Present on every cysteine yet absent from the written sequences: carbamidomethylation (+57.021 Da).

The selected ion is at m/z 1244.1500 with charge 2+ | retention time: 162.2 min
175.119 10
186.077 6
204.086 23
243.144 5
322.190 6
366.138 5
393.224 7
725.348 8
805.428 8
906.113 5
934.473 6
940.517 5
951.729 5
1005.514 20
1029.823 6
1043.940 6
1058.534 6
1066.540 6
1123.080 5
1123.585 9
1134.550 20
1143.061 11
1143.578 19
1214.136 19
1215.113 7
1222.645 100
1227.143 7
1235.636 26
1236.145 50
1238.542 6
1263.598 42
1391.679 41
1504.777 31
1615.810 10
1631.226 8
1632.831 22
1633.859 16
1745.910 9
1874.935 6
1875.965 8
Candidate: (carb)-AKLQEEIQLKEEAENNLAAFR [99%]
Modifications: carbamylation on the N-terminus
Elemental formula: C107H175N31O37
Calculated mass: 2486.2765 Da
Mass error: +3.6 ppm
Intensity explained: 57%
Bond coverage: 15 of 20
Protein match: Desmin (DES, P17661)
Species: Homo sapiens
Interpreted peaks: 1236.145 p-NH3++ iso1; 1263.598 y11; 1391.679 y12; 1504.777 y13; 1235.636 p-NH3++; 1632.831 y14; 1005.514 y9; 1134.550 y10; 175.119 y1; 1615.810 y14-NH3; 1745.910 y15; 1123.585 y19++ iso1; 725.348 b6-NH3; 805.428 y7; 393.224 y3; 1874.935 y16; 934.473 y8; 322.190 y2; 1066.540 y18++; 243.144 b2; 1123.080 y19++

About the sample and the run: This one is from Homo sapiens. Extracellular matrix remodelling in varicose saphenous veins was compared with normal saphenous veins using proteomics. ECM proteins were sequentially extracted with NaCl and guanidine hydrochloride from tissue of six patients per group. Sample details: material: saphenous vein tissue; clinical group: normal saphenous vein; extract: 4 M guanidine hydrochloride extract. Enzymatic digestion was performed using trypsin. MS/MS fragmentation: HCD.